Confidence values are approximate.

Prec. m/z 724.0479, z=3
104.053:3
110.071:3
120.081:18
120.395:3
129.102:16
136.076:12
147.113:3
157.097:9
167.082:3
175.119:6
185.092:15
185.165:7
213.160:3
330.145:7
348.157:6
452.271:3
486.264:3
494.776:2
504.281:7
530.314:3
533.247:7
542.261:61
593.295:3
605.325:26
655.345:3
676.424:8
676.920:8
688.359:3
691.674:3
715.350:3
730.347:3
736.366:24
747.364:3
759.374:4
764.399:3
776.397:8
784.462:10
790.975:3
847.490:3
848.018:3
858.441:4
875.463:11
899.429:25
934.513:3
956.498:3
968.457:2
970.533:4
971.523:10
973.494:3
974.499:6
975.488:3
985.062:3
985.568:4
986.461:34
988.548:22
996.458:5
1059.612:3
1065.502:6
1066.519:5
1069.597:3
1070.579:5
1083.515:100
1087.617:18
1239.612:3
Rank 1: VLKLTDNFGVPSYMTSLER
Certainty: 99%
Mass error: +3.6 ppm | Protein: Secretion system C-terminal sorting domain-containing protein (Celly_1734, F0RBD6) | Measured neutral mass: 2169.122 Da | Order not fixed by the main ion series: V1-L2, K3-N7, S16-E18
Matched peaks:
m/z 104.053: imm M
m/z 120.081: imm F
m/z 129.102: internal GV-CO
m/z 136.076: imm Y
m/z 157.097: internal GV
m/z 167.082: internal PS-H2O
m/z 175.119: y1
m/z 185.092: internal PS
m/z 185.165: a2
m/z 213.160: b2
m/z 330.145: internal PSY-H2O
m/z 348.157: internal PSY
m/z 486.264: y4-H2O
m/z 494.776: b9^2+
m/z 504.281: y4
m/z 542.261: y9^2+
m/z 605.325: y5
m/z 736.366: y6
m/z 784.462: b7
m/z 899.429: y7
m/z 968.457: y8-H2O
m/z 970.533: b9-H2O
m/z 971.523: b9-NH3
m/z 986.461: y8
m/z 988.548: b9
m/z 1065.502: y9-H2O
m/z 1069.597: b10-H2O
m/z 1070.579: b10-NH3
m/z 1083.515: y9
m/z 1087.617: b10
m/z 1239.612: y11

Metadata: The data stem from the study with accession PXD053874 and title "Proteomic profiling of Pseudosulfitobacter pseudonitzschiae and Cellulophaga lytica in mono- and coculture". The study covers Cellulophaga lytica and Pseudosulfitobacter pseudonitzschiae. Experimental condition: material: cells from agar colonies; medium: RMAR agar (1.2% agar). The peptides result from digestion with trypsin. The instrument was Orbitrap Exploris 480, and the fragmentation method was HCD.